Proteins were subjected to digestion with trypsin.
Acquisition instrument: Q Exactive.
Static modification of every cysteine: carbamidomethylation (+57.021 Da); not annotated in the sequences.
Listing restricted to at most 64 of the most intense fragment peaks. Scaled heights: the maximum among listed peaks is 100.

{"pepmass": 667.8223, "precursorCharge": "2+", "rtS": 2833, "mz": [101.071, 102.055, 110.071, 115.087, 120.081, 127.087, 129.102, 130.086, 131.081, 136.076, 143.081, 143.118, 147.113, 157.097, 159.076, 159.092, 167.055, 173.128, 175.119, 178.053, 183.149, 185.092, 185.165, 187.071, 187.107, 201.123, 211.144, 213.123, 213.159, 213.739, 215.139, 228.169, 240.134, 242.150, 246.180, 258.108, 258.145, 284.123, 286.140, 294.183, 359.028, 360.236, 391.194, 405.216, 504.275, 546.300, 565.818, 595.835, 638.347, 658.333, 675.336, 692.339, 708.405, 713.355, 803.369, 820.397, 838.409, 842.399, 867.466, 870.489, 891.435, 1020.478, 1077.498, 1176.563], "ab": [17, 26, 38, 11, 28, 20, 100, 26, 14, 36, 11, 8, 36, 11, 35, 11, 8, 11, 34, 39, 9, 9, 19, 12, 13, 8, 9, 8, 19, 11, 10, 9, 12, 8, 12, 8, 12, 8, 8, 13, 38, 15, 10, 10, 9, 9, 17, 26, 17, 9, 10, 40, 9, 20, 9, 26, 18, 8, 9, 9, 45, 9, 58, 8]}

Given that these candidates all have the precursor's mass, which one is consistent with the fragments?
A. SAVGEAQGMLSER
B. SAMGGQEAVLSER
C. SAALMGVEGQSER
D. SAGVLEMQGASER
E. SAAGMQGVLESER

Pick A, SAVGEAQGMLSER. b and y ions matched to peaks: 11 for A, 5 for B, 4 for C, 5 for D and 4 for E.

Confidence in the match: 99%
Peak annotations: 175.119 is y1, 391.194 is y3, 504.275 is y4, 692.339 is y6, 820.397 is y7, 891.435 is y8, 1020.478 is y9, 1077.498 is y10, 1176.563 is y11, 159.076 is b2, 258.145 is b3, 803.369 is y7-17, 240.134 is b3-18, 131.081 is a2, 258.108 is internal-GEA, 286.140 is internal-VGE, 101.071 is immonium Q, 102.055 is immonium E